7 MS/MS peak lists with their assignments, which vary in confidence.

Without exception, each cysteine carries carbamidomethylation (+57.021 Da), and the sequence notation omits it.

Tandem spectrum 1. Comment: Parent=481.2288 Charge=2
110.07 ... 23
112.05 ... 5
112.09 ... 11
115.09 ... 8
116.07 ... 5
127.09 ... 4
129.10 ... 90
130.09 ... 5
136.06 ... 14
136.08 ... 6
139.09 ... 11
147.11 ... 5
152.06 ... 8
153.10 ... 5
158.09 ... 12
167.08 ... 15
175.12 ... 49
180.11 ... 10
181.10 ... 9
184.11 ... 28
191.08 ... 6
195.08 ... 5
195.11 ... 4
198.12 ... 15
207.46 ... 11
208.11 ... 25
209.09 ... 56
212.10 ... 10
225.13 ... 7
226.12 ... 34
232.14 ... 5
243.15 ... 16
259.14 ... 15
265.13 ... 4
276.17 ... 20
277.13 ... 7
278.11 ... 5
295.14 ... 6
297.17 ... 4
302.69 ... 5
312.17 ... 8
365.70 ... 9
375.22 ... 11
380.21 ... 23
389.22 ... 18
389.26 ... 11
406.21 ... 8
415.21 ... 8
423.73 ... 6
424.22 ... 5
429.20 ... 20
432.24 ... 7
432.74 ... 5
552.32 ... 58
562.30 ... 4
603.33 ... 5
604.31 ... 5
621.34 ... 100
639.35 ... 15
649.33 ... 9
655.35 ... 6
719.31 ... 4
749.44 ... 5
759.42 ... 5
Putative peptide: NKS(+79.97)YITR
Confidence in the match: 99%
Theoretical neutral mass: 960.4430 Da | Matched intensity: 39%
Interpreted peaks: 175.12 (y1), 276.17 (y2), 389.26 (y3), 552.32 (y4), 719.31 (y5), 243.15 (b2), 158.09 (y1-NH3), 259.14 (y2-NH3), 621.34 (y5-H3PO4), 375.22 (y6-H3PO4^2), 225.13 (b2-H2O), 226.12 (b2-NH3), 312.17 (b3-H3PO4), 432.24 (precursor-H3PO4^2), 112.09 (imm(R-NH3)), 136.08 (imm(Y))

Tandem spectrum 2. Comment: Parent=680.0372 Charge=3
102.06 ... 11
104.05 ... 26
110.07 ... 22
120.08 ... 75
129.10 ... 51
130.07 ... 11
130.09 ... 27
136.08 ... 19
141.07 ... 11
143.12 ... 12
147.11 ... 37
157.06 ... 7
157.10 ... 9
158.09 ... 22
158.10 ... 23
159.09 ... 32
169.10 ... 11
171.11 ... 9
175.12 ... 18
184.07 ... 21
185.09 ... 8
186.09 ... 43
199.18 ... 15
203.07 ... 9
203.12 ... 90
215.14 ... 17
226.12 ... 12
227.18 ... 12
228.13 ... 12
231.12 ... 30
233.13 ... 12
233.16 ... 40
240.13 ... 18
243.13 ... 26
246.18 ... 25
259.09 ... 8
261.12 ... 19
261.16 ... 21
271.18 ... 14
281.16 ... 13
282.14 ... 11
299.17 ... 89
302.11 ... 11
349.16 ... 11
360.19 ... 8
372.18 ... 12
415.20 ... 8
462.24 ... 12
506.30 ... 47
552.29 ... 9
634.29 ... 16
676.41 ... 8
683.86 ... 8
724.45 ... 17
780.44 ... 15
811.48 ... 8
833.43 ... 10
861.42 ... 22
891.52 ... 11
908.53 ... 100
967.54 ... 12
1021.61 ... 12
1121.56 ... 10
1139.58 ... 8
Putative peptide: NALIFLGGLGDGPHGIPYVK
Confidence in the match: 90%
Theoretical neutral mass: 2037.1047 Da | Matched intensity: 40%
Interpreted peaks: 147.11 (y1), 246.18 (y2), 506.30 (y4), 676.41 (y6), 967.54 (y9), 1139.58 (y11), 683.86 (y14^2), 186.09 (b2), 299.17 (b3), 129.10 (y1-H2O), 130.09 (y1-NH3), 281.16 (b3-H2O), 282.14 (b3-NH3), 158.09 (a2), 271.18 (a3), 228.13 (internal LGG), 360.19 (internal PYV), 110.07 (imm(H)), 120.08 (imm(F)), 136.08 (imm(Y))

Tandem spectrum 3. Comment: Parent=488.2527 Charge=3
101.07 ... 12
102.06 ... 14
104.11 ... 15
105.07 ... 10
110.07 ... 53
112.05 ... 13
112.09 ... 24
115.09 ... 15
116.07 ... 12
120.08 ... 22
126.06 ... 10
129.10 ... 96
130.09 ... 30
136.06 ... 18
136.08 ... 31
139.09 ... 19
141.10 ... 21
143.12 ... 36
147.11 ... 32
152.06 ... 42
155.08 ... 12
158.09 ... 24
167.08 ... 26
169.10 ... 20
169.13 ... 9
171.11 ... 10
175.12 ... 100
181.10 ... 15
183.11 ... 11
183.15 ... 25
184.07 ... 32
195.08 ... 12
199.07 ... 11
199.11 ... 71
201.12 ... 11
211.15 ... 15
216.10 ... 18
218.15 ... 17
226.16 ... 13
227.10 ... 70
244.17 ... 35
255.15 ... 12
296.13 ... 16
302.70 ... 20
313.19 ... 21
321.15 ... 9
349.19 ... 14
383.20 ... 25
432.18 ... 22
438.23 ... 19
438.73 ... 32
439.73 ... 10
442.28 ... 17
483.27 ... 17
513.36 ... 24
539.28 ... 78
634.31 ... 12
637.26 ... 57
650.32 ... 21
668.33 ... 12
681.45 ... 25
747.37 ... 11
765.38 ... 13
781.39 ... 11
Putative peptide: SQS(+79.97)LANTPAPIKR
Confidence in the match: 40%
Lower-ranked matches: SQSLANT(+79.97)PAPIKR 30%
Interpreted peaks, assuming the first: 175.12 (y1), 513.36 (y4), 681.45 (y6), 216.10 (b2), 158.09 (y1-NH3), 199.07 (b2-NH3), 781.39 (b8-H3PO4), 101.07 (imm(Q)), 112.09 (imm(R-NH3))

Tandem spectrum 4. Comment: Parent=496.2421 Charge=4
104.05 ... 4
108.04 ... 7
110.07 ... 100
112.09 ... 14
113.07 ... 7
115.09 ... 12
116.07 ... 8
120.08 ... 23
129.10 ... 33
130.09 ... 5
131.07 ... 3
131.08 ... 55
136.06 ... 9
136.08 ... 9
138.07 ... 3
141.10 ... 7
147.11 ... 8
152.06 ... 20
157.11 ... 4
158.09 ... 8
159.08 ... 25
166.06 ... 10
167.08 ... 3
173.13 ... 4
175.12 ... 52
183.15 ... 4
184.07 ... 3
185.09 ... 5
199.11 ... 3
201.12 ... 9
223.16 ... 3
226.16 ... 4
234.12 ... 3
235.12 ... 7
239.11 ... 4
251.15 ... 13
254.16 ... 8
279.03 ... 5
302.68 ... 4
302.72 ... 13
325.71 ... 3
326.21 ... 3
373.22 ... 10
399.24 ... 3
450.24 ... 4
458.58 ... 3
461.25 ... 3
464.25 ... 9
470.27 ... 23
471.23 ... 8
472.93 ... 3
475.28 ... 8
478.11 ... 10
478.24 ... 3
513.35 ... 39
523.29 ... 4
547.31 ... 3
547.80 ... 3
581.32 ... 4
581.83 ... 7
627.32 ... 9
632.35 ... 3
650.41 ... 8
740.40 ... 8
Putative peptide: SAAS(+79.97)SVHTPDEGLHPLKR
Confidence in the match: 30%
Lower-ranked matches: SAASS(+79.97)VHTPDEGLHPLKR 30%; SAASSVHT(+79.97)PDEGLHPLKR 25%
Interpreted peaks, assuming the first: 175.12 (y1), 513.35 (y4), 650.41 (y5), 325.71 (y5^2), 475.28 (y8^2), 581.32 (y10^2), 159.08 (b2), 157.11 (y1-H2O), 158.09 (y1-NH3), 131.08 (a2), 199.11 (internal TP), 223.16 (internal LH-CO), 235.12 (internal HP), 239.11 (internal HT), 251.15 (internal LH), 110.07 (imm(H)), 112.09 (imm(R-NH3))

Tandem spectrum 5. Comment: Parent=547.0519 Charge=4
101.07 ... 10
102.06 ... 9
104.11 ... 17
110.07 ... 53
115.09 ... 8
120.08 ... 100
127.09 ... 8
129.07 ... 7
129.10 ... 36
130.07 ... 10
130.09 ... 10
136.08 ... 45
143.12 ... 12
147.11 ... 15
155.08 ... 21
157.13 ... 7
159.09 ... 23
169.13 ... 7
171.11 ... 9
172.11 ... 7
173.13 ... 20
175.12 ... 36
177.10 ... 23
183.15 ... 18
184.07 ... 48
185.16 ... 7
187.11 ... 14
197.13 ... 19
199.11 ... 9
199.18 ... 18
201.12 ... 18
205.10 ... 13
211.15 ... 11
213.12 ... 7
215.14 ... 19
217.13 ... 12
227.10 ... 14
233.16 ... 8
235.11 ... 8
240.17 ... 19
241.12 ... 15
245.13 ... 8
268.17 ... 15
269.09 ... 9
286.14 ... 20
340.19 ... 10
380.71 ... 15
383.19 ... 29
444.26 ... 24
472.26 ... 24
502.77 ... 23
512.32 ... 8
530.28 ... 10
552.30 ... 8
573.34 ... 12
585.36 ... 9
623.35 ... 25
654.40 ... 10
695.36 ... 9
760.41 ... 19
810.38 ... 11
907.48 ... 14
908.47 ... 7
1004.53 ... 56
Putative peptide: GFATIPLPGIDVPFHSTFLR
Confidence in the match: 90%
Theoretical neutral mass: 2184.1732 Da | Matched intensity: 41%
Interpreted peaks: 175.12 (y1), 623.35 (y5), 760.41 (y6), 380.71 (y6^2), 907.48 (y7), 1004.53 (y8), 502.77 (y8^2), 552.30 (y9^2), 205.10 (b2), 472.26 (b5-H2O), 177.10 (a2), 268.17 (internal LPG), 286.14 (internal GID), 383.19 (internal PGID), 110.07 (imm(H)), 120.08 (imm(F))

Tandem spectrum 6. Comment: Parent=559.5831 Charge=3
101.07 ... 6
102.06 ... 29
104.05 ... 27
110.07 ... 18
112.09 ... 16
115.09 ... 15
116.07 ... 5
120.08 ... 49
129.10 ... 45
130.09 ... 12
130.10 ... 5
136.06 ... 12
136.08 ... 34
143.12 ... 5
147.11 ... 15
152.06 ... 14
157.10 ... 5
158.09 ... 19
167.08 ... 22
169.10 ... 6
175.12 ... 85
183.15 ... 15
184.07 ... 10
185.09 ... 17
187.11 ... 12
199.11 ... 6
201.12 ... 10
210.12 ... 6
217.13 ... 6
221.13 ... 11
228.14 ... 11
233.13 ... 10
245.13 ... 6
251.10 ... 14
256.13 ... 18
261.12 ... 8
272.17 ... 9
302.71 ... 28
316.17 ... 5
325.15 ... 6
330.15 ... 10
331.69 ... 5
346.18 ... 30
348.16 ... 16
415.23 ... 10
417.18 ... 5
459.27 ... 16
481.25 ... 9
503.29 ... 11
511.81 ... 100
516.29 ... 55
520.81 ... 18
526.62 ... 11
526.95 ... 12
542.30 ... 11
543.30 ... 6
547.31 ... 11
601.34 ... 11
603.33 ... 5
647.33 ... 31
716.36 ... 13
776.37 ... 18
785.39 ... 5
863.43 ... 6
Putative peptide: SSVS(+79.97)PYSLEMGLGNR
Confidence in the match: 40%
Lower-ranked matches: SSVSPYS(+79.97)LEMGLGNR 15%; SS(+79.97)VSPYSLEMGLGNR 15%; S(+79.97)SVSPYSLEMGLGNR 10%
Interpreted peaks, assuming the first: 175.12 (y1), 346.18 (y3), 459.27 (y4), 516.29 (y5), 647.33 (y6), 776.37 (y7), 158.09 (y1-NH3), 256.13 (b3-H2O), 228.14 (internal GLG), 330.15 (internal PYS-H2O), 348.16 (internal PYS), 102.06 (imm(E)), 104.05 (imm(M)), 112.09 (imm(R-NH3)), 136.08 (imm(Y))

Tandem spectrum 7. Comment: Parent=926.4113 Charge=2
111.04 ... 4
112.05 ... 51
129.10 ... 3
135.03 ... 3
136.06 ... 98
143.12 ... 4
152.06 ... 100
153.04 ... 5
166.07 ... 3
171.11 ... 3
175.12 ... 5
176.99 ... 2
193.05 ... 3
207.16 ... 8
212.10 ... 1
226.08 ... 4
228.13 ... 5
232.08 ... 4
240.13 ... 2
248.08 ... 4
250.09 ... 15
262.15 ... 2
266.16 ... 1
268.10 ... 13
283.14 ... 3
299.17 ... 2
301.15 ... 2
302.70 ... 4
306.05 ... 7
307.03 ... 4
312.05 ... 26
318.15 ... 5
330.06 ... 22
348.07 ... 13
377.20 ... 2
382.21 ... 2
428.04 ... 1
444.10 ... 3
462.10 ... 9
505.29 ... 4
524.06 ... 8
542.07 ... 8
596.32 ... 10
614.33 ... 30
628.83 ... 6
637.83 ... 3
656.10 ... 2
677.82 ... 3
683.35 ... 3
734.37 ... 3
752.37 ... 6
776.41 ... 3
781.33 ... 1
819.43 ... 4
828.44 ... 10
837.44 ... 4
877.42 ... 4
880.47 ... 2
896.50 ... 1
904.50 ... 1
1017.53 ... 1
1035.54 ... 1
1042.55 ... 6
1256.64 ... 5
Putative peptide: AVGATPAAHKS(+79.97)S(+79.97)PPSASR
Confidence in the match: 85%
Lower-ranked matches: AVGAT(+79.97)PAAHKSS(+79.97)PPSASR 5%
Theoretical neutral mass: 1850.8077 Da | Matched intensity: 13%
Interpreted peaks, assuming the first: 175.12 (y1), 262.15 (y2), 614.33 (y6), 781.33 (y7), 171.11 (b2), 228.13 (b3), 299.17 (b4), 776.41 (b9), 904.50 (b10), 596.32 (y6-H2O), 683.35 (y7-H3PO4), 677.82 (y13-H3PO4^2), 382.21 (b5-H2O), 143.12 (a2), 877.42 (precursor-H3PO4^2)

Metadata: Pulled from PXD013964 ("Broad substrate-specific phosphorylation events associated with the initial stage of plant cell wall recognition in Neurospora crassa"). The origin of the sample is Neurospora crassa. Proteins were cut into peptides with trypsin. The measurements were made on Q Exactive.